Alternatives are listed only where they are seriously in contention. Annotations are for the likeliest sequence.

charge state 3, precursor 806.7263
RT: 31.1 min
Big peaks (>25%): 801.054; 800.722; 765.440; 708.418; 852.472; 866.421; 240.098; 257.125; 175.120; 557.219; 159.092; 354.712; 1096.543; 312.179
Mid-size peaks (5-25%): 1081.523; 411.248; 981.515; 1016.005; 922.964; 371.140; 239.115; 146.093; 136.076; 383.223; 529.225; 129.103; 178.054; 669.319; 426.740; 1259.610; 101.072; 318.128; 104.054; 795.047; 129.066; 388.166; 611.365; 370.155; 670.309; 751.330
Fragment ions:
175.120	y1 +R
312.179	y2 +H
411.248	y3 +V
611.365	y5 +SI
708.418	y6 +P
354.712	y6^2
765.440	y7 +G
383.223	y7^2
852.472	y8 +S
426.740	y8^2
981.515	y9 +E
1096.543	y10 +D
1259.610	y11 +Y
866.421	y15^2
922.964	y16^2 +I
1016.005	y17^2 +W
1081.523	y18^2 +M
257.125	b2 +QQ
388.166	b3 +M
239.115	b2-H2O
240.098	b2-NH3
370.155	b3-H2O
371.140	b3-NH3
557.219	b4-NH3
669.319	b5-H2O
670.309	b5-NH3
101.072	a1
800.722	parent-H2O^3
801.054	parent-NH3^3
318.128	internal-MW
104.054	immonium M
136.076	immonium Y
159.092	immonium W
Assignment: QQMWISKQEYDESGPSIVHR (confidence 0.99)
Calculated monoisotopic mass: 2417.1434 Da
Share of listed intensity explained: 90%
Cleavages seen: 14 of 19

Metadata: The origin of the sample is Homo sapiens. Sample conditions: strain: HUVEC; material: endothelial cell lysate immunoprecipitate; treatment: VEGF; time: 10 min; extract: control IP (mouse IgG); method: nanoLC-MS/MS Q Exactive, label-free DDA. The spectra were recorded with HCD fragmentation.